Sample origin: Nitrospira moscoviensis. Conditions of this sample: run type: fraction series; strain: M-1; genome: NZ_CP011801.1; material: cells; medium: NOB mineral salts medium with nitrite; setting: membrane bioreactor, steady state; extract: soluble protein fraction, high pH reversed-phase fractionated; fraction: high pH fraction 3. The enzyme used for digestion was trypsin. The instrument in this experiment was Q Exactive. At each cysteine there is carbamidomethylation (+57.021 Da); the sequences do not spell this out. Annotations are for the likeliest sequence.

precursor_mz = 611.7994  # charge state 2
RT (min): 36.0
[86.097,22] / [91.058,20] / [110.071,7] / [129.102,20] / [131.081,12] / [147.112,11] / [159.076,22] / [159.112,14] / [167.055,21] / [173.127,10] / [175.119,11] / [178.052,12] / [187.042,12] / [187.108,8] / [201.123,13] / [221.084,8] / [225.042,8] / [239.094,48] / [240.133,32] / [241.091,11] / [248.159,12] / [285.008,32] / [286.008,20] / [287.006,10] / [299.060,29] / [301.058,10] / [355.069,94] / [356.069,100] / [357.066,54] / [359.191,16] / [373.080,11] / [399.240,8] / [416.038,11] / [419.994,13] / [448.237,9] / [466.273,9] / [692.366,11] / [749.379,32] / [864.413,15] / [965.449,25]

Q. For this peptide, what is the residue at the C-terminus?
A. K (lysine).

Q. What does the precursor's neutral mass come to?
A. The m/z less the proton mass (1.00728), all multiplied by 2, is 1221.584 Da.

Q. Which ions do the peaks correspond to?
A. y1 = 147.112, y2 = 248.159, y4 = 448.237, y6 = 692.366, y7 = 749.379, y8 = 864.413, y9 = 965.449, b2 = 159.076, b4 = 359.191, y1-H2O = 129.102, b3-H2O = 240.133, a2 = 131.081

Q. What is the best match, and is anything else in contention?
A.
1) ASVTDGPFAETK (99%)